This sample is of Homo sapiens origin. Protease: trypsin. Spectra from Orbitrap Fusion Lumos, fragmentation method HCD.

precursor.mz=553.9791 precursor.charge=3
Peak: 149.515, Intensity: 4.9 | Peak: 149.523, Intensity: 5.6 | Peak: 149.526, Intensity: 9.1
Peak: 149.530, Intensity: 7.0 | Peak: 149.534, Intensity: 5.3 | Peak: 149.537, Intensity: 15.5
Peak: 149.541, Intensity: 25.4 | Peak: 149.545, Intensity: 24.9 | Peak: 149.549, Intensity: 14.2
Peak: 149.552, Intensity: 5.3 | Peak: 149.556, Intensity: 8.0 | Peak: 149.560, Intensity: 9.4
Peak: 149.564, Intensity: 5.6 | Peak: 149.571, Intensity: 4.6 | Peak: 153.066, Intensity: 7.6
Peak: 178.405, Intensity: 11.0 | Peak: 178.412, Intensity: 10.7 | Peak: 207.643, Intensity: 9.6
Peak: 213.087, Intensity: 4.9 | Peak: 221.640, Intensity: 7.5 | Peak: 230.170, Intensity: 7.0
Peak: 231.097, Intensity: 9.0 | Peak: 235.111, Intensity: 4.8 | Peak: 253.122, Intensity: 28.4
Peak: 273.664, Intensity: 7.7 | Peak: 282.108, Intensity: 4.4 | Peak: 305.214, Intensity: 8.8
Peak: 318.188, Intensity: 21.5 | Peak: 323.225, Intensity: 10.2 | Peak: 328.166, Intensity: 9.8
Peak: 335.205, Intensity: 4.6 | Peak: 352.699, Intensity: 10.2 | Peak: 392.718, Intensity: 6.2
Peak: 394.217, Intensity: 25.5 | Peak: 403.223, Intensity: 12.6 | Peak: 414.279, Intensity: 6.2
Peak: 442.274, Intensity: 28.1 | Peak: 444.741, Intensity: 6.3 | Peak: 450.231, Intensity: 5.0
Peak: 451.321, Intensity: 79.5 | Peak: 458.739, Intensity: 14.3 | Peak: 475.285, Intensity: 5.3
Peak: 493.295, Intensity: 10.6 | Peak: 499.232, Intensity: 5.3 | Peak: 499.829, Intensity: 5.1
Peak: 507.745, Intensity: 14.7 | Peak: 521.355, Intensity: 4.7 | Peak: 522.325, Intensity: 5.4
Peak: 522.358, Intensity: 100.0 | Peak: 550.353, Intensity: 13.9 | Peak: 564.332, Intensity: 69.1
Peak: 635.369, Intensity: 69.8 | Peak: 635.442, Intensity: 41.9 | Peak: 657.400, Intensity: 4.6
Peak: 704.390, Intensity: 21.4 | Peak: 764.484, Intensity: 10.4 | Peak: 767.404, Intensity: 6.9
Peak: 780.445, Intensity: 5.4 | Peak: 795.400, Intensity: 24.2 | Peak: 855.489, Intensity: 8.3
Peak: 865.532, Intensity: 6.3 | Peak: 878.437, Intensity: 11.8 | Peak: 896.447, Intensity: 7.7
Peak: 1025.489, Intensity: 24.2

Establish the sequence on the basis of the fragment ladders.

Precursor (3+) at m/z 553.9791: neutral mass 1658.915 Da.

Beginning at water plus a proton (19.018), read the y ions from the C-terminus:
y1 451.321: +432.303 = K(+304.21)
y2 522.358: +71.037 = A
y3 635.442: +113.084 = L/I
y4 764.484: +129.042 = E
y5 865.532: +101.048 = T
Step from the last y ion to MH+: 794.39 = a gap, left open

The b-ion series, read from the N-terminus, with a start of 1.007 (one proton):
b2 493.295: +492.288 = a gap consistent with G + M, or S + T, after taking off the terminal +304.21
b3 564.332: +71.037 = A
b4 635.369: +71.037 = A
b5 795.400: +160.031 = C(+57.02)
b6 896.447: +101.047 = T
b7 1025.489: +129.042 = E
Beyond the last b ion, up to the whole peptide (MH+, less water): 616.42 = a gap, left open

These steps get as far as {492.288}AAC[Carbamidomethyl]TELAK[TMTpro], leaving the gaps open. Read L as L or I.

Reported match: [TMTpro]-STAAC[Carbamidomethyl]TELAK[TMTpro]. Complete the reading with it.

- [TMTpro]-ST: calculated 492.287, observed 492.288
Peptide mass: 1658.916 Da (calculated).

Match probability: 99%
Matched peaks:
mz,ion
213.087,int(TE-18)
231.097,int(TE)
305.214,intact tag
451.321,y1
475.285,b2-18
493.295,b2
522.358,y2
564.332,b3
635.369,b4
635.442,y3
764.484,y4
767.404,a5
795.400,b5
865.532,y5
878.437,b6-18
896.447,b6
1025.489,b7